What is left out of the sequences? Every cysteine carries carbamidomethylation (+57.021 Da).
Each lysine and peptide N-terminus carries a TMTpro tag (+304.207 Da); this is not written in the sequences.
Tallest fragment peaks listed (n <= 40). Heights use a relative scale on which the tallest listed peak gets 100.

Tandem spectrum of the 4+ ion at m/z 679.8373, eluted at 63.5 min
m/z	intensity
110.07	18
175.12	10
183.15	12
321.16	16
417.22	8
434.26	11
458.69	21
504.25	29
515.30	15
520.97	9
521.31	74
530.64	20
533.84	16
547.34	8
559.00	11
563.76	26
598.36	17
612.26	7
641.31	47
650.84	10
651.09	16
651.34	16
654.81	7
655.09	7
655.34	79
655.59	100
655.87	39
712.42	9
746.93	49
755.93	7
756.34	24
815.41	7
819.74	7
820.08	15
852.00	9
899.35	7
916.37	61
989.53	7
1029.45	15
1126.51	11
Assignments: {"110.07": "H immonium", "175.12": "y1", "321.16": "y5^2", "417.22": "y3", "434.26": "b1", "458.69": "y7^2", "504.25": "y4", "533.84": "b4^2", "547.34": "b2", "563.76": "y9^2", "598.36": "b5^2", "641.31": "y5", "654.81": "y11-H3PO4^2", "655.34": "prec-H3PO4^4", "655.59": "prec-H3PO4^4 iso1", "655.87": "b6^2", "712.42": "b7^2", "746.93": "b8-H3PO4^2", "756.34": "y6", "852.00": "b10-H3PO4^2", "899.35": "y7-NH3", "916.37": "y7", "989.53": "b12-H3PO4^2", "1029.45": "y8", "1126.51": "y9"}
Ranked matches:
1. ELSKEDLS(+79.97)PICDHSQNR, 99%
Mods: phosphorylation on S8; Molecular formula: C98[13C]14H185N28[15N]4O41PS; Monoisotopic mass: 2715.3184 Da; Precursor mass error: +0.6 ppm; Matched intensity: 73%; Bond coverage: 14 of 16; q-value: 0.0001; Source protein: Tyrosine-protein phosphatase non-receptor type 2 (Ptpn2, Q06180); Measured neutral mass: 2715.320 Da; Stretches of unproven order: S3-K4, Q15-N16

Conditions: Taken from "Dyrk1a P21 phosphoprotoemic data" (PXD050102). The sample originates from Mus musculus. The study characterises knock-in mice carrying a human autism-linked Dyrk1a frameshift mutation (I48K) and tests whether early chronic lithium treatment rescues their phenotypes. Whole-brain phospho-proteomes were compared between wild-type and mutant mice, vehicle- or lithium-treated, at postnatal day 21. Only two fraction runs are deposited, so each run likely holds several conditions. Experimental condition: material: whole brain; time: postnatal day 21; extract: phosphopeptide immunoaffinity enrichment. Proteins were digested with trypsin. The peptide ions were fragmented by HCD; the mass spectrometer was Orbitrap Fusion.